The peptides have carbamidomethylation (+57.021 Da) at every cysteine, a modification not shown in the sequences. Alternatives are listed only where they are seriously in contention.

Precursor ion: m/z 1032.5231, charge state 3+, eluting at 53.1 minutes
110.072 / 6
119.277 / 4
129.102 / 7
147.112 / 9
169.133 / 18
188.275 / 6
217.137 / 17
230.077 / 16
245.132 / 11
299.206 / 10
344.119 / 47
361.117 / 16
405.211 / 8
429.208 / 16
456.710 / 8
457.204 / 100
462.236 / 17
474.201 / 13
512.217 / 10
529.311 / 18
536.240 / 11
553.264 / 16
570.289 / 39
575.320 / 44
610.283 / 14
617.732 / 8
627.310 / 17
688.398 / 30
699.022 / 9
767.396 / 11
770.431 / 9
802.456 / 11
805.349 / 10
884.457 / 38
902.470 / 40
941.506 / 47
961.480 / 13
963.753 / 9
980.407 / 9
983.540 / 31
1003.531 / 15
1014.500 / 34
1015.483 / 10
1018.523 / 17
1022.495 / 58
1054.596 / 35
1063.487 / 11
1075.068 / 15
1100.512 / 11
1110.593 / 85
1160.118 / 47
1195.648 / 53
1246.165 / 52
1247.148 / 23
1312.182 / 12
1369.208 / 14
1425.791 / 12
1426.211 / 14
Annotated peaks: 529.31 y4 | 941.51 y8 | 1054.60 y9 +L | 1425.79 y12 +KQD | 1018.52 y17 2+ | 1075.07 y18 2+ +L | 1110.59 y19 2+ +A | 1160.12 y20 2+ +V | 1195.65 y21 2+ +A | 1246.17 y22 2+ +T | 1369.21 y24 2+ +DM | 1426.21 y25 2+ +N | 245.13 b2 +LM | 474.20 b4 +ND | 627.31 y5-NH3 | 217.14 a2 | 361.12 MND internal | 462.24 ALNY internal
Potential peptides:
* LMNDMTAVALNYGIYKQDLPSLDEKPR	0.99
Calculated monoisotopic mass: 3094.5467 Da; Share of listed intensity explained: 39%; Order not shown by the fragments: L1-M2, N11-Y15, K16-D18, P20-D23, E24-R27

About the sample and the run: The sample is from Homo sapiens. Peptides were generated by digestion with trypsin. The technique used to fragment the peptides was HCD.